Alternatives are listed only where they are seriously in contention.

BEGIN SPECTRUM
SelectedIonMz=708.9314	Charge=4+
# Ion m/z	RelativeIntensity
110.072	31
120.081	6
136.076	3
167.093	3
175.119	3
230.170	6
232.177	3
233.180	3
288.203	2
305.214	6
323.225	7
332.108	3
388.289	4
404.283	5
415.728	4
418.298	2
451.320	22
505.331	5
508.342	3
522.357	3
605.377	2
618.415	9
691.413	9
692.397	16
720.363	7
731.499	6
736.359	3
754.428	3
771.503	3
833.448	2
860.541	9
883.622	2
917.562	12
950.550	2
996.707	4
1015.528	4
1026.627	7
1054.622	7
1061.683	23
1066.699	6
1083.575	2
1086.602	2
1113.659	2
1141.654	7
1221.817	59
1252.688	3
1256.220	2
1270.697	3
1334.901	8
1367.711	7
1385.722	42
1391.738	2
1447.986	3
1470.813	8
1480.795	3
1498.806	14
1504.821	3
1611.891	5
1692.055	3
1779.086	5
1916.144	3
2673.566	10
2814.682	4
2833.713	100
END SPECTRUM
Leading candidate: (tmtpro)-VTILEGHSEDIIPQLK(tmtpro)K(tmtpro) (99%)
Calculated mass: 2831.6942 Da | Mass error: +0.8 ppm | Share of listed intensity explained: 55% | Cleavages seen: 15 of 16 | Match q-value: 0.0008 | Protein: Catechol O-methyltransferase (COMT, A0A9F5IK05) | Species: Python bivittatus | Residues whose order the peaks leave open: P13-Q14
Fragment annotation: 451.320 (y1); 883.622 (y2); 996.707 (y3); 1221.817 (y5); 1334.901 (y6); 1447.986 (y7); 1692.055 (y9); 1779.086 (y10); 1916.144 (y11); 404.283 (b1); 505.331 (b2); 618.415 (b3); 731.499 (b4); 860.541 (b5); 917.562 (b6); 1054.622 (b7); 1141.654 (b8); 1270.697 (b9); 1385.722 (b10); 1498.806 (b11); 1611.891 (b12); 1252.688 (b9-18); 1367.711 (b10-18); 1480.795 (b11-18); 1026.627 (a7); 1113.659 (a8); 1470.813 (a11); 332.108 (int SED); 771.503 (int PQLK(tmtpro)); 110.072 (imm. H); 305.214 (cleaved tag)

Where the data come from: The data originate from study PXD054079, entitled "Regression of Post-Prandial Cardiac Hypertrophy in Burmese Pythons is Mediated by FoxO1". Source species: Python bivittatus. Recorded for this sample: material: heart ventricle tissue; mixed: pooled feeding timepoints (TMT multiplex). The enzyme used for digestion was trypsin. Mass spectrometer: Q Exactive HF-X. Fragments with a clear isotope pattern were recalculated as singly charged ions.